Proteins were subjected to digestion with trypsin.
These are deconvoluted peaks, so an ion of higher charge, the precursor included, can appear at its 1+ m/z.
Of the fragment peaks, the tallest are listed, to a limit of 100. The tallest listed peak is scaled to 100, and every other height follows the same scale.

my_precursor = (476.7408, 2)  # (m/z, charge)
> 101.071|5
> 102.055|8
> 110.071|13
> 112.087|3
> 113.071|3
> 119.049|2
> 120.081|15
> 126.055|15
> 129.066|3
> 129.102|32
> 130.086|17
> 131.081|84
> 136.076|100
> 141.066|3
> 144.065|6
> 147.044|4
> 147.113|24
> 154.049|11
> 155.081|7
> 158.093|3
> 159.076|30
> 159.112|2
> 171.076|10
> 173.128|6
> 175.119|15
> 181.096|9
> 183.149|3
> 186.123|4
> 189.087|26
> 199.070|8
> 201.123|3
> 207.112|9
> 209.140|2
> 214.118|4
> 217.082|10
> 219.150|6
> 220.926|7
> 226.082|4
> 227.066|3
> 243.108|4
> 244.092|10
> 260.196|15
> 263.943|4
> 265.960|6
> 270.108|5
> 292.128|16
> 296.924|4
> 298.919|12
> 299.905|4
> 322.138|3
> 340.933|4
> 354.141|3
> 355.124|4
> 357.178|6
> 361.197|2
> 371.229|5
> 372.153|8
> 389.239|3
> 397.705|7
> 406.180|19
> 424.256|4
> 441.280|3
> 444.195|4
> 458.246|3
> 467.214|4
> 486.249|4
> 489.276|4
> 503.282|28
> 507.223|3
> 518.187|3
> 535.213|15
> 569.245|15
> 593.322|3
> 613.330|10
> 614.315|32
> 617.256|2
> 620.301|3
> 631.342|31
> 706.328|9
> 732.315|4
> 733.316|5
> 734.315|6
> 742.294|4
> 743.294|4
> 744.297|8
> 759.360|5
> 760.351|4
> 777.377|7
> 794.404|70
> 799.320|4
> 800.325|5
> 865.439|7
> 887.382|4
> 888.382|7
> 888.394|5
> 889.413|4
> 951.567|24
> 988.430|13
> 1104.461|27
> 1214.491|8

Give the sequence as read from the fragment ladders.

Since the precursor at m/z 476.7408 has charge 2+, its neutral mass is 951.467 Da.

The y ladder begins at 19.018 (water plus a proton) and is read from the C-terminus:
y1 147.113: +128.095 = K
y2 260.196: +113.083 = L/I
y3 389.239: +129.043 = E
y4 503.282: +114.043 = N
y5 631.342: +128.060 = Q
y6 794.404: +163.062 = Y
y7 865.439: +71.035 = A
From: last y ion; to: whole peptide (MH+); difference: 87.04 = S

The b series is read from the N-terminus and starts from a proton (1.007):
b2 159.076: +158.069 = a mass that would fit A + S, or G + T
b3 322.138: +163.062 = Y

Calculated mass 951.466 Da; matched peptide SAYQNEIK. Telling L from I takes more than these masses.

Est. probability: 99%
Assigned peaks: y1 +K 147.113, y2 +I 260.196, y3 +E 389.239, y4 +N 503.282, y5 +Q 631.342, y6 +Y 794.404, y6(2+) 397.705, y7 +A 865.439, b2 +SA 159.076, b3 +Y 322.138, y1-H2O 129.102, y1-NH3 130.086, y3-H2O 371.229, y5-H2O 613.330, y5-NH3 614.315, y6-NH3 777.377, b2-H2O 141.066, a2 131.081, int(NE-H2O) 226.082, int(QN) 243.108, int(NE) 244.092, int(YQ) 292.128, int(QNE-H2O) 354.141, int(NEI) 357.178, int(QNE) 372.153, int(YQNE) 535.213, Q immonium 101.071, E immonium 102.055, Y immonium 136.076